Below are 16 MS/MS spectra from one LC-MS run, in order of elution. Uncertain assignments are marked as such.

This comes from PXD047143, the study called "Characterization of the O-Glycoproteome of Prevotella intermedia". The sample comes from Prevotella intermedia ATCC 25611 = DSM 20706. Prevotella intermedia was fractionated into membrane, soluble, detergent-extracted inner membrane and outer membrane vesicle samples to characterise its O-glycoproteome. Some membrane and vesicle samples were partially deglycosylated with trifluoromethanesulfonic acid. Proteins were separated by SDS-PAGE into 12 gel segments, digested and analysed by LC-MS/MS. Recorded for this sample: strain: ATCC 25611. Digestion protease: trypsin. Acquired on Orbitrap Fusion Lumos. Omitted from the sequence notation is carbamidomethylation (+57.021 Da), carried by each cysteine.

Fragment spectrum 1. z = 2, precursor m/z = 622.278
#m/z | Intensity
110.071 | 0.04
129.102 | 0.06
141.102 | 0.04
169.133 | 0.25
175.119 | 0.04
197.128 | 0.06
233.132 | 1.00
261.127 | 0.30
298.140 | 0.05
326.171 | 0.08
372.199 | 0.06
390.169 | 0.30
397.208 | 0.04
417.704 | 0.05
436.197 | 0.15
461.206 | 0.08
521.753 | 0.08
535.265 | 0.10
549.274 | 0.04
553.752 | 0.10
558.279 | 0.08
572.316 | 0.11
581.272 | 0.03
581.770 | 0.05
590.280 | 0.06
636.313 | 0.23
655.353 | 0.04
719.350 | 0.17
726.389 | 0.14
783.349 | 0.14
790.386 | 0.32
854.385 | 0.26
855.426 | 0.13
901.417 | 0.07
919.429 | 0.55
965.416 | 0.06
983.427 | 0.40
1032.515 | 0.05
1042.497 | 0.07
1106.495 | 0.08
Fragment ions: 175.12 is y1 | 783.35 is y6 | 854.39 is y7 | 983.43 is y8 | 261.13 is b2 | 390.17 is b3 | 461.21 is b4 | 965.42 is y8-H2O | 197.13 is b2-CH4SO | 326.17 is b3-CH4SO | 397.21 is b4-CH4SO | 233.13 is a2 | 590.28 is prec-CH4SO 2+
Likeliest peptide: M[+15.9949]IEAMTVNM[+31.9898]R, unlikely, 25%; or M[+15.9949]IEAM[+31.9898]TVNMR, unlikely, 15%
Neutral mass: 1242.541 Da

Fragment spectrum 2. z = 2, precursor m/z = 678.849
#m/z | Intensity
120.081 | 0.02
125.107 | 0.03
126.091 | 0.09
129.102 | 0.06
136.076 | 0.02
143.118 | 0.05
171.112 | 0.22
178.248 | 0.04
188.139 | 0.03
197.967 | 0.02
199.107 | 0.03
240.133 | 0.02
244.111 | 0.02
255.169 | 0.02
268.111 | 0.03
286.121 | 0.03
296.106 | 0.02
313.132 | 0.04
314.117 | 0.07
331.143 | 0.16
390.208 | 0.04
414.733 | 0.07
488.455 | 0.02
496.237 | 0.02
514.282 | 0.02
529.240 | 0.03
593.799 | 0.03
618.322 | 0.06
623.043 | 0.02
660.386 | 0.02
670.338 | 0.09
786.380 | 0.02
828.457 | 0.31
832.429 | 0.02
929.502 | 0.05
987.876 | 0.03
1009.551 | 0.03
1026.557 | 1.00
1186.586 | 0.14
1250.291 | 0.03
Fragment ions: 390.21 is y3 | 618.32 is y5 | 828.46 is y7 | 414.73 is y7 2+ | 929.50 is y8 | 1026.56 is y9 | 1186.59 is y10 | 593.80 is y10 2+ | 171.11 is b1 | 331.14 is b2 | 529.24 is b4 | 313.13 is b2-H2O | 314.12 is b2-NH3 | 143.12 is a1 | 670.34 is prec-NH3 2+ | 199.11 is PT internal
Likeliest peptide: [+42.0106]-KCPTPIVENTR, likely, 80%; or K[+42.0106]CPTPIVENTR, unlikely, 5%
Neutral mass: 1355.683 Da

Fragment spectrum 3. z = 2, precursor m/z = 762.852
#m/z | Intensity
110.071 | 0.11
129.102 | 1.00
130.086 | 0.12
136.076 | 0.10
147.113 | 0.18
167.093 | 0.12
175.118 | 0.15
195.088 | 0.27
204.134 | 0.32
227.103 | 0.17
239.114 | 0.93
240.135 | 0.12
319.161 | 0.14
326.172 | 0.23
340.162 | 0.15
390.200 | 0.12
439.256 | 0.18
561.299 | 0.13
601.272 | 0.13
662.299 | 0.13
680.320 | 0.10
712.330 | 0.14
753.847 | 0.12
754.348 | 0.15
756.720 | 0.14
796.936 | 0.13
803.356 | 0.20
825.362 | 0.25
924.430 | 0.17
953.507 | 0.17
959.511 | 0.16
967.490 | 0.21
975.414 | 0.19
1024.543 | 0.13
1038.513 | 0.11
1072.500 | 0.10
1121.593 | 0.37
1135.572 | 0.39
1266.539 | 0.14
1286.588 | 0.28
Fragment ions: 147.11 is y1 | 204.13 is y2 | 319.16 is y3 | 390.20 is y4 | 662.30 is y6 | 825.36 is y7 | 924.43 is y8 | 1286.59 is y11 | 712.33 is y12 2+ | 239.11 is b2 | 340.16 is b3 | 601.27 is b5 | 129.10 is y1-H2O | 130.09 is y1-NH3 | 975.41 is b8-NH3 | 753.85 is prec-H2O 2+ | 110.07 is immonium H | 136.08 is immonium Y | 754.35 is prec-H2O 2+ isotope
Likeliest peptide: THTNFVYEE[+14.0157]ADGK, possible, 45%; or THTNFVYE[+14.0157]EADGK, possible, 45%
Neutral mass: 1523.689 Da

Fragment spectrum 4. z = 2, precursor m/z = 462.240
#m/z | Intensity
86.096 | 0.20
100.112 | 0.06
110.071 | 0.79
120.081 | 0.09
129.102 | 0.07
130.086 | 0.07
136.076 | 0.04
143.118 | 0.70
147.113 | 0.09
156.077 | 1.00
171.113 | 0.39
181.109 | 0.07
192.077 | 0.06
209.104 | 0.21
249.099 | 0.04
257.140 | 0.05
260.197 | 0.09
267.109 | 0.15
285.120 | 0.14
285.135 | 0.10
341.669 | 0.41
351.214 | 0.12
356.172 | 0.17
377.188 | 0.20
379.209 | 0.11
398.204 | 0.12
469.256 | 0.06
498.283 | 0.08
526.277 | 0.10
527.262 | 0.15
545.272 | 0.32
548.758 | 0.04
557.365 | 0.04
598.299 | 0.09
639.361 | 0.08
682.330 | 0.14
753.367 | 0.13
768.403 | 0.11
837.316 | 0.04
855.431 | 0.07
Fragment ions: 156.08 is y1 | 285.12 is y2 | 398.20 is y3 | 545.27 is y4 | 682.33 is y5 | 341.67 is y5 2+ | 753.37 is y6 | 377.19 is y6 2+ | 171.11 is b2 | 379.21 is b4 | 526.28 is b5 | 639.36 is b6 | 768.40 is b7 | 267.11 is y2-H2O | 527.26 is y4-H2O | 143.12 is a2 | 351.21 is a4 | 498.28 is a5 | 181.11 is AH-CO internal | 209.10 is AH internal | 257.14 is HF-CO internal | 285.14 is HF internal | 356.17 is AHF internal | 469.26 is LAHF internal | 86.10 is immonium L/I | 110.07 is immonium H | 120.08 is immonium F
Likeliest peptide: GLAHFLEH, confident, 99%
Matched intensity: 88%
Neutral mass: 922.465 Da
Cleavage: one end was not made by the enzyme

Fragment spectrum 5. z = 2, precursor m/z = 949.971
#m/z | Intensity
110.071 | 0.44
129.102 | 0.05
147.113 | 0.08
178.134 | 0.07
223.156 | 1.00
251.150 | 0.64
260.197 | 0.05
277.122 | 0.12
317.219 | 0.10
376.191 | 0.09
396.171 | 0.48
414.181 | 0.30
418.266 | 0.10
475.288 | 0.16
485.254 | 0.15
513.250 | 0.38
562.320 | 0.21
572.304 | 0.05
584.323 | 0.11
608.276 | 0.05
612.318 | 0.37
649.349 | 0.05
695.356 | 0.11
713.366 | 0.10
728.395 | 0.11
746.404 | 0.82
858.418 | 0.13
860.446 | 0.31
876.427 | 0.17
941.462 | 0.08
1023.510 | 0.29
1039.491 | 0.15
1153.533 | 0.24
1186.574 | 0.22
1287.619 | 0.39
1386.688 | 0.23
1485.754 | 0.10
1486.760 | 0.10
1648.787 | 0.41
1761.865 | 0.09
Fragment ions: 147.11 is y1 | 260.20 is y2 | 317.22 is y3 | 418.27 is y4 | 475.29 is y5 | 562.32 is y6 | 649.35 is y7 | 746.40 is y8 | 860.45 is y9 | 1023.51 is y10 | 1186.57 is y11 | 1287.62 is y12 | 1386.69 is y13 | 1485.75 is y14 | 1648.79 is y15 | 1761.87 is y16 | 251.15 is b2 | 414.18 is b3 | 513.25 is b4 | 612.32 is b5 | 713.37 is b6 | 876.43 is b7 | 1039.49 is b8 | 1153.53 is b9 | 129.10 is y1-H2O | 728.40 is y8-H2O | 396.17 is b3-H2O | 695.36 is b6-H2O | 858.42 is b7-H2O | 223.16 is a2 | 485.25 is a4 | 584.32 is a5 | 941.46 is prec-NH3 2+ | 277.12 is IM[+31.9898] internal | 376.19 is IM[+31.9898]V internal | 110.07 is immonium H | 1486.76 is y14 isotope
Likeliest peptide: HIM[+31.9898]VVTYYNPSSGTGIK, probable, 90%
Matched intensity: 98%
Neutral mass: 1897.927 Da

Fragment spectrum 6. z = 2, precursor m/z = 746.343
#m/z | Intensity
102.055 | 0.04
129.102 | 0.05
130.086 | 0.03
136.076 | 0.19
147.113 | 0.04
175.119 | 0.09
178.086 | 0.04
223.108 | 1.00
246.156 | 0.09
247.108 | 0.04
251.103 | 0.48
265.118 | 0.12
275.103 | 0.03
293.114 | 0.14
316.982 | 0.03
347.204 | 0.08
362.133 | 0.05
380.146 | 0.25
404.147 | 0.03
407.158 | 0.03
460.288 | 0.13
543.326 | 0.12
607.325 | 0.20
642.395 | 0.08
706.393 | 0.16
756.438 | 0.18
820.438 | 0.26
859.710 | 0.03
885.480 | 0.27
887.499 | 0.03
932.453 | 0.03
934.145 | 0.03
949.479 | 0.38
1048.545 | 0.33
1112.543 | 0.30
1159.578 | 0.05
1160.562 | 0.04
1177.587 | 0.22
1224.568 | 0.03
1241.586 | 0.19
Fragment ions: 175.12 is y1 | 246.16 is y2 | 347.20 is y3 | 460.29 is y4 | 607.33 is y5 | 706.39 is y6 | 820.44 is y7 | 949.48 is y8 | 1112.54 is y9 | 1241.59 is y10 | 251.10 is b2 | 380.15 is b3 | 543.33 is y5-CH4SO | 642.40 is y6-CH4SO | 756.44 is y7-CH4SO | 885.48 is y8-CH4SO | 932.45 is y8-NH3 | 1048.55 is y9-CH4SO | 1177.59 is y10-CH4SO | 1224.57 is y10-NH3 | 362.13 is b3-H2O | 223.11 is a2 | 265.12 is YE-CO internal | 275.10 is YE-H2O internal | 293.11 is YE internal | 407.16 is YEN internal | 102.06 is immonium E | 136.08 is immonium Y
Likeliest peptide: SYEYENVM[+15.9949]LTAR, confident, 99%
Matched intensity: 93%
Neutral mass: 1490.671 Da
Cleavage: one end was not made by the enzyme

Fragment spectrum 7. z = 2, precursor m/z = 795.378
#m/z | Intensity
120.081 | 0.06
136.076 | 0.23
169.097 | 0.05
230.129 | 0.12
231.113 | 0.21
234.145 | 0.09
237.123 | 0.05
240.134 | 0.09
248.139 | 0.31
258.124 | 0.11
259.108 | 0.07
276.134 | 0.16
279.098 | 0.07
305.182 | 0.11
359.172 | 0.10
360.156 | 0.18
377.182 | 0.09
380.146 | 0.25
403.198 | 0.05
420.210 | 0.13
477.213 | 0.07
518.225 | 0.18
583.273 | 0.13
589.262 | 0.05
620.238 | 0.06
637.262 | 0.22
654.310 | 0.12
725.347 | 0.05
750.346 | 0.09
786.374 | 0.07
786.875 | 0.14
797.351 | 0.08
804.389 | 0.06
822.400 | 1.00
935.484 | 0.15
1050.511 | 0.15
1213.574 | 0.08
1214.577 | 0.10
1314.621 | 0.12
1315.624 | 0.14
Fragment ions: 234.15 is y2 | 305.18 is y3 | 420.21 is y4 | 583.27 is y5 | 654.31 is y6 | 725.35 is y7 | 822.40 is y8 | 935.48 is y9 | 1050.51 is y10 | 1213.57 is y11 | 1314.62 is y12 | 276.13 is b2 | 377.18 is b3 | 804.39 is y8-H2O | 258.12 is b2-H2O | 259.11 is b2-NH3 | 359.17 is b3-H2O | 360.16 is b3-NH3 | 637.26 is b5-H2O | 750.35 is b6-H2O | 248.14 is a2 | 786.37 is prec-H2O 2+ | 169.10 is PA internal | 240.13 is PAA internal | 279.10 is YD internal | 380.15 is TYD internal | 403.20 is PAAY internal | 518.23 is PAAYN[+0.9840] internal | 589.26 is PAAYN[+0.9840]A internal | 120.08 is immonium F | 136.08 is immonium Y | 1214.58 is y11 isotope | 1315.62 is y12 isotope
Likeliest peptide: QFTYDIPAAYN[+0.9840]ASK, confident, 99%
Matched intensity: 87%
Neutral mass: 1588.741 Da

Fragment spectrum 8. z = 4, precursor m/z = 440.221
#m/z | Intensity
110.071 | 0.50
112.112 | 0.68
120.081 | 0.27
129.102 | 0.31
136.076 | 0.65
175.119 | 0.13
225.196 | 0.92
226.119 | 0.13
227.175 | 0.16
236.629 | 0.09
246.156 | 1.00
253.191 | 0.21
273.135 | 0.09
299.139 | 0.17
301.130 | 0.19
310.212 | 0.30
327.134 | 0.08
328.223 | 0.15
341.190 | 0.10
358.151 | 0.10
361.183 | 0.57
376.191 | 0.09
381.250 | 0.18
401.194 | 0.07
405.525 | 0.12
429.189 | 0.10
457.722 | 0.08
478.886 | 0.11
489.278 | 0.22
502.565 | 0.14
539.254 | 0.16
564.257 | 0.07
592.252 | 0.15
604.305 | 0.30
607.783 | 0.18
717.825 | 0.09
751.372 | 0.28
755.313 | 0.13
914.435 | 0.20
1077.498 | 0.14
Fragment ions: 175.12 is y1 | 246.16 is y2 | 361.18 is y3 | 489.28 is y4 | 604.31 is y5 | 751.37 is y6 | 376.19 is y6 2+ | 914.44 is y7 | 457.72 is y7 2+ | 1077.50 is y8 | 539.25 is y8 2+ | 607.78 is y9 2+ | 405.53 is y9 3+ | 717.83 is y11 2+ | 478.89 is y11 3+ | 502.57 is y12 3+ | 253.19 is b2 | 381.25 is b4 | 341.19 is b6 2+ | 236.63 is y4-NH3 2+ | 112.11 is a1 | 225.20 is a2 | 273.14 is YH-CO internal | 299.14 is YY-CO internal | 301.13 is YH internal | 327.13 is YY internal | 358.15 is GYH internal | 429.19 is AGYH internal | 110.07 is immonium H | 120.08 is immonium F | 136.08 is immonium Y
Likeliest peptide: [+26.0157]-LLAGYHYYFDKDAR, likely, 80%
Neutral mass: 1756.855 Da

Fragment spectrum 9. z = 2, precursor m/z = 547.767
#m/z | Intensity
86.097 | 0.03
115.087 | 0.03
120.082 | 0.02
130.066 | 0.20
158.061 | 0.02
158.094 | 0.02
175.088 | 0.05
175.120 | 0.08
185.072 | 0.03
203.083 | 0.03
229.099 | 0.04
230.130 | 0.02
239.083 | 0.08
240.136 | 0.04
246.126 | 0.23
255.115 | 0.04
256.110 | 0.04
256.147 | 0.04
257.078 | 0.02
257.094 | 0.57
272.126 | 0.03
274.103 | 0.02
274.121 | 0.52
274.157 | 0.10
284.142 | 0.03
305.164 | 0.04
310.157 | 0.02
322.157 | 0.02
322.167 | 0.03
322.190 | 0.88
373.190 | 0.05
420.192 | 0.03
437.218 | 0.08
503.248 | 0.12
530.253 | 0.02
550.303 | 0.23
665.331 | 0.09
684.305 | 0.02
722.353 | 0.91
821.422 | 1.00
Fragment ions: 175.12 is y1 | 322.19 is y2 | 437.22 is y3 | 550.30 is y4 | 665.33 is y5 | 722.35 is y6 | 821.42 is y7 | 274.12 is b2 | 373.19 is b3 | 158.09 is y1-NH3 | 305.16 is y2-NH3 | 420.19 is y3-NH3 | 503.25 is y8-H2O 2+ | 256.11 is b2-H2O | 246.13 is a2 | 272.13 is VGD internal | 86.10 is immonium L/I | 120.08 is immonium F
Likeliest peptide: AW[+15.9949]VGDIDFR, likely, 75%
Neutral mass: 1093.519 Da

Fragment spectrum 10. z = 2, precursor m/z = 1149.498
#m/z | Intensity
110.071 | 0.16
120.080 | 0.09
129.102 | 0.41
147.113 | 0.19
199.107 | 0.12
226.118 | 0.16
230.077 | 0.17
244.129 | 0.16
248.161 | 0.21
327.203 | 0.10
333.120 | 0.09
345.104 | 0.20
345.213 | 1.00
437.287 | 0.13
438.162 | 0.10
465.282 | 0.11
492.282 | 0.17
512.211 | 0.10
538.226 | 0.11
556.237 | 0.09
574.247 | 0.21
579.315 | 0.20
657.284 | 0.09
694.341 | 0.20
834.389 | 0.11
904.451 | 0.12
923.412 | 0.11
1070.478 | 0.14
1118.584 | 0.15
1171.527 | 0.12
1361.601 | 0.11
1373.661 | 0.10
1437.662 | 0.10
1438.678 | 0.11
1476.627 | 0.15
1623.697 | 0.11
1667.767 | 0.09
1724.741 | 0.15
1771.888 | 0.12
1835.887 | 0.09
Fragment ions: 147.11 is y1 | 248.16 is y2 | 345.21 is y3 | 492.28 is y4 | 1361.60 is y11 | 1476.63 is y12 | 1623.70 is y13 | 1724.74 is y14 | 230.08 is b2 | 345.10 is b3 | 574.25 is b5 | 129.10 is y1-H2O | 327.20 is y3-H2O | 556.24 is b5-H2O | 657.28 is b6-H2O | 199.11 is PT internal | 244.13 is DK internal | 512.21 is IFND[+21.9819] internal | 120.08 is immonium F
Likeliest peptide: DNDKTTFDWIFNDDGFPTK with a sodium ion in place of a proton (+21.982 Da) (unlocalised), probable, 90%
Neutral mass: 2296.981 Da

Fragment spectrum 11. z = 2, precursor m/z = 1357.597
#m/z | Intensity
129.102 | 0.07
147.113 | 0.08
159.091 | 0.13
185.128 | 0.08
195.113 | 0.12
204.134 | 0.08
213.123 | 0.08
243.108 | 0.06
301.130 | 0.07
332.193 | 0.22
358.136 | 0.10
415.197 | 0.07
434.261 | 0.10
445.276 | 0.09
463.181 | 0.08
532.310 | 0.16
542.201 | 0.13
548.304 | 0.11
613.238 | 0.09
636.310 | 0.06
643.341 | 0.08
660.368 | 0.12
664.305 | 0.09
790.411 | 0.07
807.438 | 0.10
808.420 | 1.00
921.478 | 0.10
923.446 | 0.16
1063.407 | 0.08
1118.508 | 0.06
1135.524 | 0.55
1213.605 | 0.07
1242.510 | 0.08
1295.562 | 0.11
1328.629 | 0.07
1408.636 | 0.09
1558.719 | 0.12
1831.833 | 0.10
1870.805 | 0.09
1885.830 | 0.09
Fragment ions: 147.11 is y1 | 434.26 is y4 | 548.30 is y5 | 808.42 is y7 | 923.45 is y8 | 1135.52 is y10 | 1295.56 is y11 | 1408.64 is y12 | 129.10 is y1-H2O | 790.41 is y7-H2O | 1118.51 is y10-NH3 | 243.11 is NQ internal | 301.13 is WN internal | 358.14 is NQD internal | 159.09 is immonium W
Likeliest peptide: TVWNQDAPYNDLCPDDPYNTSVK with an M+2 precursor, possible, 60%; or TVWNQDAPYN[+0.9840]DLCPDDPYNTSVK with an M+1 precursor, unlikely, 10%; or TVWN[+0.9840]QDAPYNDLCPDDPYNTSVK with an M+1 precursor, unlikely, 10%
Neutral mass: 2713.179 Da (M+2 peak)

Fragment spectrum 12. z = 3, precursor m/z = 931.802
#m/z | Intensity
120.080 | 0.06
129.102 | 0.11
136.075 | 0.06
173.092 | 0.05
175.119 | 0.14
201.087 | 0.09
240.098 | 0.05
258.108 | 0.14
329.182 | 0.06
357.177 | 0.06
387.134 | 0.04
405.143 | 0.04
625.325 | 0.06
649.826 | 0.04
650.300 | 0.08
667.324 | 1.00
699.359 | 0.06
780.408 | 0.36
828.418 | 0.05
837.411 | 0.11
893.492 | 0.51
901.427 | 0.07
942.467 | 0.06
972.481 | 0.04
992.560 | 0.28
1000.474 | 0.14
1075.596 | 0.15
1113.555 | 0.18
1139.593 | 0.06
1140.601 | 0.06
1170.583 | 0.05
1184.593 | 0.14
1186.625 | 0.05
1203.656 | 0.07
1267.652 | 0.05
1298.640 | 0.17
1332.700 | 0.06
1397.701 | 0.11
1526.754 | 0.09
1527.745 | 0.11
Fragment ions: 175.12 is y1 | 667.32 is y5 | 780.41 is y6 | 893.49 is y7 | 992.56 is y8 | 201.09 is b2 | 258.11 is b3 | 650.30 is y5-NH3 | 240.10 is b3-H2O | 173.09 is a2 | 357.18 is VEQ internal | 136.08 is immonium Y
Likeliest peptide: AEGITEIHYIAN[+0.9840]VEQMVLIPTYMR with an M+1 precursor, likely, 75%; or AEGITEIHYIANVEQ[+0.9840]MVLIPTYMR with an M+1 precursor, unlikely, 10%; or AEGITEIHYIANVEQMVLIPTYMR with an M+2 precursor, unlikely, 5%
Neutral mass: 2792.384 Da (M+1 peak)

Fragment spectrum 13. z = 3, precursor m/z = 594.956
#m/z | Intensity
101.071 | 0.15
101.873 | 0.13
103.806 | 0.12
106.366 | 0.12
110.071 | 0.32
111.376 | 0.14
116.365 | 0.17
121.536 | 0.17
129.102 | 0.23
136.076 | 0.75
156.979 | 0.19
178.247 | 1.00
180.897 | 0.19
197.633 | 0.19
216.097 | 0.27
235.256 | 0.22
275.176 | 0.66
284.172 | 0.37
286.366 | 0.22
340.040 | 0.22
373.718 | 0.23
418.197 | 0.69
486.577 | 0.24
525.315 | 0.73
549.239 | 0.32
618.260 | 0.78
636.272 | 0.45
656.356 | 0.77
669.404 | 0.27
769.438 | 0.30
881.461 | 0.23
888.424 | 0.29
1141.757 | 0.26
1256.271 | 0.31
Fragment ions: 284.17 is y2 | 525.32 is y5 | 656.36 is y6 | 769.44 is y7 | 418.20 is b3 | 549.24 is b4 | 636.27 is b5 | 129.10 is y1-H2O | 618.26 is b5-H2O | 275.18 is a2 | 216.10 is SQ internal | 101.07 is immonium Q | 110.07 is immonium H | 136.08 is immonium Y
Likeliest peptide: [+26.0157]-LYDMSYSQLMGALHK, probable, 90%
Matched intensity: 58%
From protein: Large ribosomal subunit protein bL20 (prlT, A0A0H5B4H1)
Residues: 71-85
Protein's organism: Prevotella intermedia
Neutral mass: 1781.846 Da

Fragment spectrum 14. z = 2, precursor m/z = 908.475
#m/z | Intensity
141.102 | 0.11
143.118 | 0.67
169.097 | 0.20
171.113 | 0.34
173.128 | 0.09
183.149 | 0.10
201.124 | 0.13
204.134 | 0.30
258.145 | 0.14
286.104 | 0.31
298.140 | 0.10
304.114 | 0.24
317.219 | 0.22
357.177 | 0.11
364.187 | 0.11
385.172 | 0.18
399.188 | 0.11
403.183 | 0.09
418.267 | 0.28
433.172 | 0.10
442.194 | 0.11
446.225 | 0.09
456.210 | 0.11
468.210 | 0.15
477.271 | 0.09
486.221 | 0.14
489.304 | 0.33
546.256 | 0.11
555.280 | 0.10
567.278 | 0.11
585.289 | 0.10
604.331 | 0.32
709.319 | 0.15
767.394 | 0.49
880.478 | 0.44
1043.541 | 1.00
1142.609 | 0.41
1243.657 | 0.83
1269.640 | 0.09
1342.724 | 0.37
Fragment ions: 204.13 is y2 | 317.22 is y3 | 418.27 is y4 | 489.30 is y5 | 604.33 is y6 | 767.39 is y7 | 880.48 is y8 | 1043.54 is y9 | 1142.61 is y10 | 1243.66 is y11 | 1342.72 is y12 | 171.11 is b2 | 258.15 is b3 | 456.21 is b5-H2O | 555.28 is b6-H2O | 143.12 is a2 | 173.13 is IS-CO internal | 201.12 is IS internal | 286.10 is SN[+0.9840]T-H2O internal | 304.11 is SN[+0.9840]T internal | 364.19 is TVY internal | 403.18 is SN[+0.9840]TV internal | 477.27 is TVYL internal
Likeliest peptide: GISN[+0.9840]TVTVYLYDATIGK, probable, 95%
Matched intensity: 78%
Neutral mass: 1814.935 Da

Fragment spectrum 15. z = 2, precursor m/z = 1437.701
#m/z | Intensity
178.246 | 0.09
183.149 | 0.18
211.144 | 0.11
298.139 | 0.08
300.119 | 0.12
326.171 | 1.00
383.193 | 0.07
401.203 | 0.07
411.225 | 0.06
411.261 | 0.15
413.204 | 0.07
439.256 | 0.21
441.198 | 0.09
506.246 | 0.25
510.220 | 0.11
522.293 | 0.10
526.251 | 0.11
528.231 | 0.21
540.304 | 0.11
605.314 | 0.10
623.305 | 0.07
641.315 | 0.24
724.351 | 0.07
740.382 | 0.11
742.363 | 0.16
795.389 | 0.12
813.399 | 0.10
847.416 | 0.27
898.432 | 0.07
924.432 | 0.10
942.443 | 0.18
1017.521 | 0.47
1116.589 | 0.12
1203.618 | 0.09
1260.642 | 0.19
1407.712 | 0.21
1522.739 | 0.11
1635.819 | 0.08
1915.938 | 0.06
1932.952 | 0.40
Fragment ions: 506.25 is y4 | 605.31 is y5 | 847.42 is y7 | 1017.52 is y9 | 1116.59 is y10 | 1203.62 is y11 | 1260.64 is y12 | 1407.71 is y13 | 1522.74 is y14 | 1635.82 is y15 | 1932.95 is y18 | 300.12 is b3 | 413.20 is b4 | 528.23 is b5 | 641.32 is b6 | 742.36 is b7 | 813.40 is b8 | 942.44 is b9 | 401.20 is y3-H2O | 1915.94 is y18-NH3 | 510.22 is b5-H2O | 623.31 is b6-H2O | 724.35 is b7-H2O | 795.39 is b8-H2O | 924.43 is b9-H2O | 183.15 is PI-CO internal | 211.14 is PI internal | 298.14 is AEP internal | 326.17 is DPI internal | 411.23 is PAEL internal | 439.26 is PIDI internal | 441.20 is DPID internal | 526.25 is PAELD internal | 540.30 is PIDIT internal
Likeliest peptide: SDPIDITAEPAELDFGSVGINQVSE[+14.0157]EK, possible, 45%; or SDPIDITAEPAELDFGSVGINQVSEE[+14.0157]K, possible, 45%
Neutral mass: 2873.387 Da

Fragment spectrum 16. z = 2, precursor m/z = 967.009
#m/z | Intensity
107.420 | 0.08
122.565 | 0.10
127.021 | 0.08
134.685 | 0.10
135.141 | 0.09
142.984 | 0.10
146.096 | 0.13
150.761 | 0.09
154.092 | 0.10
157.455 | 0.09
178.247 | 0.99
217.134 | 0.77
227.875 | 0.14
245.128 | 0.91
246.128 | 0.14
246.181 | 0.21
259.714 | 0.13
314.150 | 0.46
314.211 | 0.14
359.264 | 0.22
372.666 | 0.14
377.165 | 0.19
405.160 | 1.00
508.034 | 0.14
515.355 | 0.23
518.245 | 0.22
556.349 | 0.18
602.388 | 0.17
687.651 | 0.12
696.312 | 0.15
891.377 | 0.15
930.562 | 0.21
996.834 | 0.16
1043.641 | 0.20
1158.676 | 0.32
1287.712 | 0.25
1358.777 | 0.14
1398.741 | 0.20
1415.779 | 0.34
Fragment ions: 246.18 is y2 | 359.26 is y3 | 515.36 is y5 | 602.39 is y6 | 930.56 is y9 | 1043.64 is y10 | 1158.68 is y11 | 1287.71 is y12 | 1415.78 is y13 | 245.13 is b2 | 405.16 is b3 | 518.25 is b4 | 1398.74 is y13-NH3 | 146.10 is a1 | 217.13 is a2 | 377.17 is a3
Likeliest peptide: [+26.0157]-FACLQEDLNTLSGVLVK, probable, 85%
Matched intensity: 58%
Neutral mass: 1932.003 Da